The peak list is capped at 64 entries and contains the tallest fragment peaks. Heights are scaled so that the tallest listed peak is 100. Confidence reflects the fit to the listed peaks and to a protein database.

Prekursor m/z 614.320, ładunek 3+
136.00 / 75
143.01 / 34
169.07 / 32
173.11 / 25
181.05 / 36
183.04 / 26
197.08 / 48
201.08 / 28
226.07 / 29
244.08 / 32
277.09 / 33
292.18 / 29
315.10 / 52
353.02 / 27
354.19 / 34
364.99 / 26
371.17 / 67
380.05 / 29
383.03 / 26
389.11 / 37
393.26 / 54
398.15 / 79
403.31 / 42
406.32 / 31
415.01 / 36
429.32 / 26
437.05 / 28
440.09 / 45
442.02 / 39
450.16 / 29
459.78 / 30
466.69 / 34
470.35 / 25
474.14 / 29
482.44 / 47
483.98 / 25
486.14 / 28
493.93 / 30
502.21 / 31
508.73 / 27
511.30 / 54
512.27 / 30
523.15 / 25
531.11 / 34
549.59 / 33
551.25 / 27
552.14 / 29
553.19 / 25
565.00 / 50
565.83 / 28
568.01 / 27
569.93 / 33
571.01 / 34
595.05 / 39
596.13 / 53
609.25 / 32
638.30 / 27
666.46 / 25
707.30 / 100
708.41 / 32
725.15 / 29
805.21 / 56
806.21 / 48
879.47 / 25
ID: ISSTLYQATAPVLT(ph)PAK (0.99)
Formula: C80H134N19O28P; Intensity explained: 28%; Protein match: Dolichyl-diphosphooligosaccharide--protein glycosyltransferase subunit KCP2 (Krtcap2, Q5RL79); Protein positions: 111-127; Measured neutral mass: 1839.938 Da
Ions assigned:
136.00 / 75 immonium Y
143.01 / 34 unassigned
169.07 / 32 unassigned
173.11 / 25 a2
181.05 / 36 unassigned
183.04 / 26 b2-H2O
197.08 / 48 unassigned
201.08 / 28 b2
226.07 / 29 unassigned
244.08 / 32 unassigned
277.09 / 33 unassigned
292.18 / 29 unassigned
315.10 / 52 y3
353.02 / 27 unassigned
354.19 / 34 unassigned
364.99 / 26 unassigned
371.17 / 67 unassigned
380.05 / 29 unassigned
383.03 / 26 unassigned
389.11 / 37 b4
393.26 / 54 unassigned
398.15 / 79 y4-H3PO4
403.31 / 42 unassigned
406.32 / 31 unassigned
415.01 / 36 unassigned
429.32 / 26 unassigned
437.05 / 28 unassigned
440.09 / 45 unassigned
442.02 / 39 unassigned
450.16 / 29 unassigned
459.78 / 30 unassigned
466.69 / 34 unassigned
470.35 / 25 unassigned
474.14 / 29 b9-H2O++ or a5
482.44 / 47 unassigned
483.98 / 25 unassigned
486.14 / 28 unassigned
493.93 / 30 unassigned
502.21 / 31 b5
508.73 / 27 unassigned
511.30 / 54 y5-H3PO4
512.27 / 30 unassigned
523.15 / 25 unassigned
531.11 / 34 unassigned
549.59 / 33 unassigned
551.25 / 27 unassigned
552.14 / 29 unassigned
553.19 / 25 unassigned
565.00 / 50 unassigned
565.83 / 28 unassigned
568.01 / 27 unassigned
569.93 / 33 unassigned
571.01 / 34 unassigned
595.05 / 39 unassigned
596.13 / 53 unassigned
609.25 / 32 y5
638.30 / 27 unassigned
666.46 / 25 unassigned
707.30 / 100 y7-H3PO4
708.41 / 32 unassigned
725.15 / 29 unassigned
805.21 / 56 y7
806.21 / 48 unassigned
879.47 / 25 y9-H3PO4

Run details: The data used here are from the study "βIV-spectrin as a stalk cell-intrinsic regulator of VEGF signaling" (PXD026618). Sample from Mus musculus. Sample details: material: endothelial cells; extract: phosphopeptide enrichment, Fe-NTA. Measured on Orbitrap Fusion Lumos. Fragment tolerance: 0.5 m/z.